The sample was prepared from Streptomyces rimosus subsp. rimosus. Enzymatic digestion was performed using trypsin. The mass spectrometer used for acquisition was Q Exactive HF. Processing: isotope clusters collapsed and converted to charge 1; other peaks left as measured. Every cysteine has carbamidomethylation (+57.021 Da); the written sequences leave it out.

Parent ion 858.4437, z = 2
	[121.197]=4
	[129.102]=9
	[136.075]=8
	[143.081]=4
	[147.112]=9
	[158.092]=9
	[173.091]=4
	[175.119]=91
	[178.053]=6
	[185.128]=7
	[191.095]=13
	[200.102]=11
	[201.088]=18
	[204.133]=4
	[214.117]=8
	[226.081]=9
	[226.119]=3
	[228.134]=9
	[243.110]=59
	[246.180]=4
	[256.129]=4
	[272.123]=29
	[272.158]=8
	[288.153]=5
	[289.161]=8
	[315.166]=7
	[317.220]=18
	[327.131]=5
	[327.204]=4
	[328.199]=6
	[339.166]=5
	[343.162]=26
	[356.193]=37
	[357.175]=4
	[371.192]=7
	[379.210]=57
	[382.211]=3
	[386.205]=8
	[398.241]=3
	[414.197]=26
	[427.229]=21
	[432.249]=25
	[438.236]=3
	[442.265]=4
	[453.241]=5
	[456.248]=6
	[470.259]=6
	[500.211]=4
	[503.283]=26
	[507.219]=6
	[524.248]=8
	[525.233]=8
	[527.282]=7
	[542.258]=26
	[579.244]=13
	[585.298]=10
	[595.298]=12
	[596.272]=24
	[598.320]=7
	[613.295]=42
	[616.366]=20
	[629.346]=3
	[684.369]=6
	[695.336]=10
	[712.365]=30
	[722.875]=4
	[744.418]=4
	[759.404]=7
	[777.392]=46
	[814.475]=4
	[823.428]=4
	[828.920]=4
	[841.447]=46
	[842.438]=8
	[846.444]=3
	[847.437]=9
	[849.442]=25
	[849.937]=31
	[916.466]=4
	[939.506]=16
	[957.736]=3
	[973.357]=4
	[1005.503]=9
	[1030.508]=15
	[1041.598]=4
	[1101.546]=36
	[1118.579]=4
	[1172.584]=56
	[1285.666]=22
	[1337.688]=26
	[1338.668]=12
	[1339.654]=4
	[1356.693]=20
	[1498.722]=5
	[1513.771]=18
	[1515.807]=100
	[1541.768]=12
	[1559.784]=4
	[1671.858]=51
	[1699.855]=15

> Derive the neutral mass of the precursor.
That works out to 1714.873 Da: (m/z − 1.00728) × 2.

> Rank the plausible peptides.
AEAAALAANRPTAEGFR [99%]

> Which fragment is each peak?
143.081 int(AA), 158.092 y1-NH3, 173.091 a2, 175.119 y1, 185.128 int(AL), 201.088 b2, 214.117 int(AAA), 272.123 b3, 315.166 a4, 327.204 int(AAAL), 343.162 b4, 379.210 y3, 386.205 a5, 414.197 b5, 470.259 b10++, 527.282 b6, 595.298 y11++, 598.320 b7, 722.875 y14++, 777.392 y7, 849.442 precursor-H2O++, 849.937 precursor-NH3++, 916.466 y8-NH3, 939.506 b10, 1030.508 y9-NH3, 1101.546 y10-NH3, 1118.579 y10, 1172.584 y11-NH3, 1285.666 y12-NH3, 1337.688 b14, 1356.693 y13-NH3, 1513.771 a16, 1515.807 y15, 1541.768 b16